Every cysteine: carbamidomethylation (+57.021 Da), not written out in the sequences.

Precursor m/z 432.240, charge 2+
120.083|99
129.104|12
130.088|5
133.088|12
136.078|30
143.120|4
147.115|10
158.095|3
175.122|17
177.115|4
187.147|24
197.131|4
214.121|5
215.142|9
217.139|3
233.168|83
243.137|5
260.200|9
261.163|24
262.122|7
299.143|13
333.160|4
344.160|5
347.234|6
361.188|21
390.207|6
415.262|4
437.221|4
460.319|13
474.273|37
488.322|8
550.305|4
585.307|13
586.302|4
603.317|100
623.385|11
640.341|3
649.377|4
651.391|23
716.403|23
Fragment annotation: Imm-F = 120.083; y1-NH3 = 158.095; y1 = 175.122; int. LE-CO = 215.142; a2 = 233.168; int. LE = 243.137; b2 = 261.163; y3-NH3 = 344.160; y3 = 361.188; b3 = 390.207; y4 = 474.273; y5-H2O = 585.307; y5 = 603.317; y6 = 716.403
Proposed peptide: FLEIGER
Probability: 99%
Close rivals: none
PTMs: none
Molecular formula: C39H62N10O12
Calculated monoisotopic mass: 862.4549 Da
Intensity explained: 66%
Taxon: Carnobacterium maltaromaticum
Residues the ladder does not order: G5-E6

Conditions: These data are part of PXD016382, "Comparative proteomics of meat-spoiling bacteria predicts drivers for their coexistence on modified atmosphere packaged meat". Conditions of this sample: material: bacterial cells; medium: meat simulation medium; time: exponential growth phase. Digestion enzyme: trypsin. Instrument = Q Exactive HF-X; fragmentation = HCD.